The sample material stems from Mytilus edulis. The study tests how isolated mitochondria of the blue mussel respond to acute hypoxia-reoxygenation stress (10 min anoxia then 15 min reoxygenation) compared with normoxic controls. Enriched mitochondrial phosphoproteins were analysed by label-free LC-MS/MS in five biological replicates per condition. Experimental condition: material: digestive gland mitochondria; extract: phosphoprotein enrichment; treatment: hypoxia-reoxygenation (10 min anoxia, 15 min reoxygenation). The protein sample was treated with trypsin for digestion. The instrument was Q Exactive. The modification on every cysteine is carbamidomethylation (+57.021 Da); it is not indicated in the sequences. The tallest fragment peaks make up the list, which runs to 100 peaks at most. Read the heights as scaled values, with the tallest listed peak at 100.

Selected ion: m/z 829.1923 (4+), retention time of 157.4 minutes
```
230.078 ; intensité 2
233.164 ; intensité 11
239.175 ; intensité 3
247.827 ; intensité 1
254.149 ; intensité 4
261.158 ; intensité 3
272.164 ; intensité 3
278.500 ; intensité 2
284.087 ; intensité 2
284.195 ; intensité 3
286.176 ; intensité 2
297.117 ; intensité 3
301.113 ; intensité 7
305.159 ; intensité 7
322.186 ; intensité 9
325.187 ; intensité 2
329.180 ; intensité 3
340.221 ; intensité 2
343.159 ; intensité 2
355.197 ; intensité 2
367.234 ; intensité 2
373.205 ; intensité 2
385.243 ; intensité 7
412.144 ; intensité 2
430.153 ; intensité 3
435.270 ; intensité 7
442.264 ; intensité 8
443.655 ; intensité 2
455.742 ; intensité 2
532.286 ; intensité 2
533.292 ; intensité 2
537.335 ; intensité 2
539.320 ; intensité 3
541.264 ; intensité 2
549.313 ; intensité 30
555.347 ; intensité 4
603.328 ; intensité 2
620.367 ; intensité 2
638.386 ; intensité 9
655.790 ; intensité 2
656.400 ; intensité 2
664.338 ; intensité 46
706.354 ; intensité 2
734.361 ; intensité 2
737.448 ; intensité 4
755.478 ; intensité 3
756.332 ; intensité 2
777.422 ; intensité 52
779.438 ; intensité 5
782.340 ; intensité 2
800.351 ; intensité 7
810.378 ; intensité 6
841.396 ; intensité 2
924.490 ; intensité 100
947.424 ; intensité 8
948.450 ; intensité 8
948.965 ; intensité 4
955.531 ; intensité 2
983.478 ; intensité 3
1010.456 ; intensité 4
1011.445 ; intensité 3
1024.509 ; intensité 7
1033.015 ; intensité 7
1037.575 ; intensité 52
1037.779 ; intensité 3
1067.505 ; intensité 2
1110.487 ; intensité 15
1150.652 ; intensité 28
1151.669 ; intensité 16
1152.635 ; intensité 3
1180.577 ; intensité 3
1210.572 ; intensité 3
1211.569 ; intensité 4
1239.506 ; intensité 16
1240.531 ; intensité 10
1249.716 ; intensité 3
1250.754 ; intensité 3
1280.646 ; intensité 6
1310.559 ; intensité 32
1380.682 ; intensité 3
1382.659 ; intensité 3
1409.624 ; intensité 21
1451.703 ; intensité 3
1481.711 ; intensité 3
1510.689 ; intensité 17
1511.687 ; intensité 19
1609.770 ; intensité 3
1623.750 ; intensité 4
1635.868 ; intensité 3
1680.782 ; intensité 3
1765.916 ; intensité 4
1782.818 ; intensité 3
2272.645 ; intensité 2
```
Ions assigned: 230.08 -> internal-DN | 233.16 -> internal-LF-CO | 261.16 -> internal-LF | 284.20 -> b3 | 286.18 -> internal-ALT | 301.11 -> internal-GQD | 305.16 -> y2-NH3 | 322.19 -> y2 | 343.16 -> internal-QDV | 367.23 -> b4-H2O | 373.21 -> internal-TGLT | 385.24 -> b4 | 430.15 -> internal-EGQD | 435.27 -> y3 | 442.26 -> b5 | 532.29 -> y4-NH3 | 537.34 -> b6-H2O | 549.31 -> y4 | 555.35 -> b6 | 638.39 -> b7-H2O | 656.40 -> b7 | 664.34 -> y5 | 737.45 -> b8-H2O | 777.42 -> y6 | 924.49 -> y7 | 1033.02 -> b19²⁺ | 1037.58 -> y8 | 1150.65 -> y9 | 1249.72 -> y10 | 1635.87 -> b15
Interpretation: VALTGLTVAEYFRDVEGQDVLLFIDNIFR, probability 99%
Calculated monoisotopic mass: 3312.7394 Da | Matched intensity: 57% | Cleavages seen: 15 of 28 | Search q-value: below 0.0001 | Organism: Mytilus edulis